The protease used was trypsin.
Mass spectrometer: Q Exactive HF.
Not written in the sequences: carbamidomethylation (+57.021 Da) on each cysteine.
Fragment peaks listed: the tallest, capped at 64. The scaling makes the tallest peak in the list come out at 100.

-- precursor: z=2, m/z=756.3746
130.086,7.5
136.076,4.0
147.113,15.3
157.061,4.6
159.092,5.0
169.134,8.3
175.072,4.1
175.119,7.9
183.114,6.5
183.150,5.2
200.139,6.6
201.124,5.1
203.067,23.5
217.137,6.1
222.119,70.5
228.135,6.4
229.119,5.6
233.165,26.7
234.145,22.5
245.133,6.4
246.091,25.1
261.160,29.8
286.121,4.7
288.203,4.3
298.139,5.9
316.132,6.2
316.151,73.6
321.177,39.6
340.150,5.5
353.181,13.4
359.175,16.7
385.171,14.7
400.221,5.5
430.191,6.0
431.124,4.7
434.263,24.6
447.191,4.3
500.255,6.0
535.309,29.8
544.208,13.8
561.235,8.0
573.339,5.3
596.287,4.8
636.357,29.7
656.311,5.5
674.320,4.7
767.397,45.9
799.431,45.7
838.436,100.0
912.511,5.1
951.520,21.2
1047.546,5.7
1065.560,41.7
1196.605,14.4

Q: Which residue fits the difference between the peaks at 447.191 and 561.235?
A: The gap comes to 114.044. The residue that fits is asparagine (N), residue mass 114.043.

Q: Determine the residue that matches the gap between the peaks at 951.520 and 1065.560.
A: Delta = 114.040; match: asparagine (N) (residue mass 114.043).

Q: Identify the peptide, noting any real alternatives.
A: SDLMNIAMTTLSSK - 99%

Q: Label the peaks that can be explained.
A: 838.436 is y8+, 316.151 is b3+, 767.397 is y7+, 1065.560 is y10+, 321.177 is y3+, 535.309 is y5+, 636.357 is y6+, 246.091 is int MN, 434.263 is y4+, 203.067 is b2+, 234.145 is y2+, 951.520 is y9+, 359.175 is int LMN, 147.113 is y1+, 1196.605 is y11+, 544.208 is b5-NH3+, 561.235 is b5+, 130.086 is y1-NH3+, 200.139 is int NI-CO, 183.114 is int LS-H2O, 228.135 is int NI, 245.133 is int LM, 217.137 is int LM-CO, 298.139 is b3-H2O+, 1047.546 is y10-H2O+, 229.119 is int DL, 656.311 is b6-H2O+, 201.124 is int LS, 674.320 is b6+, 447.191 is b4+, 175.072 is a2+

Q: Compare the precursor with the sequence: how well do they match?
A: Theoretical m/z 756.3758; mass error -1.6 ppm.

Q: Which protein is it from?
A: T-complex protein 1 subunit beta (KK1_022304, A0A151TNM7), residues 150 to 163.

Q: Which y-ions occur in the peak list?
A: y1, y2, y3, y4, y5, y6, y7, y8, y9, y10 and y11.

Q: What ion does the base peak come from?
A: At m/z 838.436 the ion is y8+, which denotes the last 8 residues (AMTTLSSK), charge 1+.